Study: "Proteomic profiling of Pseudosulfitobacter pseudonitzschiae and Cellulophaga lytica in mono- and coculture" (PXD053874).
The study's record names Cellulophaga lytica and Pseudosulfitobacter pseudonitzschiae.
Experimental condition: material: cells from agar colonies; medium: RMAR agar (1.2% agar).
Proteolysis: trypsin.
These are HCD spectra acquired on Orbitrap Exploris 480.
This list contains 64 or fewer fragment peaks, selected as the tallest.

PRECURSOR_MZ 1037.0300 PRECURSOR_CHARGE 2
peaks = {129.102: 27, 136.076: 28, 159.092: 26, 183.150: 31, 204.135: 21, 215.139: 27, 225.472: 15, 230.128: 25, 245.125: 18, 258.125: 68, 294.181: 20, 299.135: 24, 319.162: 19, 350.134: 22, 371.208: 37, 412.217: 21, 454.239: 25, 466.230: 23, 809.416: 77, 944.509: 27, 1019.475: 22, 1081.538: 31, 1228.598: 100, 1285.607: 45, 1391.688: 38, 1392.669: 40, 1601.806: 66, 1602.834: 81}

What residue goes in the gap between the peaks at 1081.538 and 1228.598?
The gap comes to 147.060. The residue that fits is phenylalanine (F), residue mass 147.068.

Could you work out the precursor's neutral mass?
M = (m/z − 1.00728) × 2 = 2072.045 Da.

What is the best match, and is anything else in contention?
WALTPIYFSGQPFVFDGK, probability 99%

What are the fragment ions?
129.10 = y1-H2O | 136.08 = Y immonium | 159.09 = W immonium | 204.14 = y2 | 215.14 = int LT | 230.13 = a2 | 258.13 = b2 | 319.16 = y3 | 371.21 = b3 | 466.23 = y4 | 809.42 = y7 | 1081.54 = y10 | 1228.60 = y11 | 1601.81 = y14

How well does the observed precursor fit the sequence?
Against the calculated m/z of 1037.0277, the error is +2.3 ppm.

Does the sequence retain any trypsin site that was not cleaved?
Count: 0.